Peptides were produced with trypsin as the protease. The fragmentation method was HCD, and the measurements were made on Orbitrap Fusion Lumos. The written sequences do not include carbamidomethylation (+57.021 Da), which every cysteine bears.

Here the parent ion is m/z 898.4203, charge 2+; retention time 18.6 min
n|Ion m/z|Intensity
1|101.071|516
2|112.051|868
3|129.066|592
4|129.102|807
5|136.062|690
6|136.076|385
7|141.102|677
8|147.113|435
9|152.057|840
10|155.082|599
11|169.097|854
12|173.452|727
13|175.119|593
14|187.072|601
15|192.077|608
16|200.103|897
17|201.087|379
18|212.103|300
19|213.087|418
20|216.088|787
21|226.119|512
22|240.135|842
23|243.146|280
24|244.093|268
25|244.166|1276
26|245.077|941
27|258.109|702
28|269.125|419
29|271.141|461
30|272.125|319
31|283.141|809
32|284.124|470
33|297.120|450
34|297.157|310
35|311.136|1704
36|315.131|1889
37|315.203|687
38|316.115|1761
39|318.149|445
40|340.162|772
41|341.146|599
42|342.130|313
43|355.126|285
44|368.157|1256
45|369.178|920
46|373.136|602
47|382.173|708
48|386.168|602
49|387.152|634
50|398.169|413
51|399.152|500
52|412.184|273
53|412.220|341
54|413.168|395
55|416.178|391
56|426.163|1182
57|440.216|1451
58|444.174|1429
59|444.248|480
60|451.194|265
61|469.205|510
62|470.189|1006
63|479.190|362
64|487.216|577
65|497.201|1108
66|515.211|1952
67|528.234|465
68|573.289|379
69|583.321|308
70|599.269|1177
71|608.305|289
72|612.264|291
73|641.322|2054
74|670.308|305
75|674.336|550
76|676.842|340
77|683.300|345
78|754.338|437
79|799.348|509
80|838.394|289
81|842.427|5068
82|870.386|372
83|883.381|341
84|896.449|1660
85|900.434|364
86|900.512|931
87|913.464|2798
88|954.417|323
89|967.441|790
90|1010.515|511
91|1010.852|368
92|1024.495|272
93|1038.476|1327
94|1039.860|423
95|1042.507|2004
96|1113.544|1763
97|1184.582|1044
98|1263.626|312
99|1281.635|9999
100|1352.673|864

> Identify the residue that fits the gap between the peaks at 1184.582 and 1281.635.
The separation is 97.053, consistent with proline (P) at residue mass 97.053.

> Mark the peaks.
101.071: a(2); 129.066: b(2); 129.102: y(1)-H2O; 141.102: int AP-CO; 147.113: y(1); 169.097: int AP; 187.072: int AD; 200.103: b(3); 201.087: int EA; 240.135: int APA; 244.166: y(2); 245.077: int DE; 258.109: int AAD; 272.125: int AAE; 297.120: b(4)-H2O; 315.131: b(4); 315.203: y(3); 316.115: int ADE; 369.178: int EAPA; 387.152: int AADE; 413.168: int DEAP; 416.178: a(5); 426.163: b(5)-H2O; 440.216: int PAAEA; 444.174: b(5); 444.248: y(4); 487.216: a(6); 497.201: b(6)-H2O; 515.211: b(6); 528.234: int PATEE; 573.289: y(5); 599.269: int PATEEA; 612.264: b(7); 641.322: y(13)^2+; 674.336: y(6); 676.842: y(14)^2+; 683.300: b(8); 754.338: b(9); 842.427: y(8); 883.381: b(10); 913.464: y(9); 954.417: b(11); 1024.495: y(10)-H2O; 1042.507: y(10); 1113.544: y(11); 1184.582: y(12); 1263.626: y(13)-H2O; 1281.635: y(13); 1352.673: y(14)

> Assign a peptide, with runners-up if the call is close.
{"GAADEAPAAEAPATEEAPK": "99%"}

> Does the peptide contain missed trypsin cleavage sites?
The peptide contains none.

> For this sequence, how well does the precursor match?
With a calculated m/z of 898.4209, the error comes to -0.6 ppm.

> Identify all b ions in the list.
b2, b3, b4, b5, b6, b7, b8, b9, b10 and b11.

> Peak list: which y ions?
y1, y2, y3, y4, y5, y6, y8, y9, y10, y11, y12, y13 and y14.